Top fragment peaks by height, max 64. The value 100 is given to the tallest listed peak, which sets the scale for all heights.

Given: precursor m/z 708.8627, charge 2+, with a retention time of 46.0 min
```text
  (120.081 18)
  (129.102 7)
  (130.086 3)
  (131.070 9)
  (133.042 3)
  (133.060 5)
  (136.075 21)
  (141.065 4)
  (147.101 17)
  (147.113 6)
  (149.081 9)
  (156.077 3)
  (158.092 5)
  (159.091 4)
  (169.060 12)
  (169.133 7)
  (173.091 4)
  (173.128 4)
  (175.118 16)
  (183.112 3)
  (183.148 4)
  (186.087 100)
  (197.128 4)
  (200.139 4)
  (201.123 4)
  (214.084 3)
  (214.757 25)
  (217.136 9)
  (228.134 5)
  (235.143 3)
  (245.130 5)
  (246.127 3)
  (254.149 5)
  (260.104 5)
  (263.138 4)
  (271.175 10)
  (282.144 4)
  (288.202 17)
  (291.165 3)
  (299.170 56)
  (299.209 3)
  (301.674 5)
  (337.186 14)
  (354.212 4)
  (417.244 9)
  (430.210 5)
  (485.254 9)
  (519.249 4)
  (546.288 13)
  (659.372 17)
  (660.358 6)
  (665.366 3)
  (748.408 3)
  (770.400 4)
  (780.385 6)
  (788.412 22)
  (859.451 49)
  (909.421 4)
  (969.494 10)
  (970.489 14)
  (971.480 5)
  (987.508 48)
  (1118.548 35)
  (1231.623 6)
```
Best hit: ANLMQAEIEELR
Estimated confidence: 99%
PTMs: none
Chemical formula: C59H101N17O21S
Matched intensity: 67%
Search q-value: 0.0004
Protein: Myosin-4 (Myh4, Q5SX39)
Species: Mus musculus
Precursor neutral mass: 1415.711 Da
Explained peaks:
a(2)	158.092
b(2)-NH3	169.060
y(1)	175.118
b(2)	186.087
int NL-CO	200.139
int LM-CO	217.136
int NL	228.134
int LM	245.130
int MQ	260.104
a(3)	271.175
b(3)-NH3	282.144
y(2)	288.202
b(3)	299.170
y(3)	417.244
b(4)	430.210
y(8)-H2O(2+)	485.254
y(4)	546.288
y(5)	659.372
y(6)-H2O	770.400
y(6)	788.412
y(7)	859.451
y(8)-H2O	969.494
y(8)-NH3	970.489
y(8)	987.508
y(9)	1118.548
y(10)	1231.623

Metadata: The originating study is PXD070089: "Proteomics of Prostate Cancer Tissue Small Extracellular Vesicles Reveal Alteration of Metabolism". Sample: Mus musculus. Conditions of this sample: material: prostate tissue small extracellular vesicles; extract: ultracentrifugation with iodixanol density cushion. Digestion enzyme: trypsin. The instrument was Q Exactive HF, and the fragmentation method was HCD.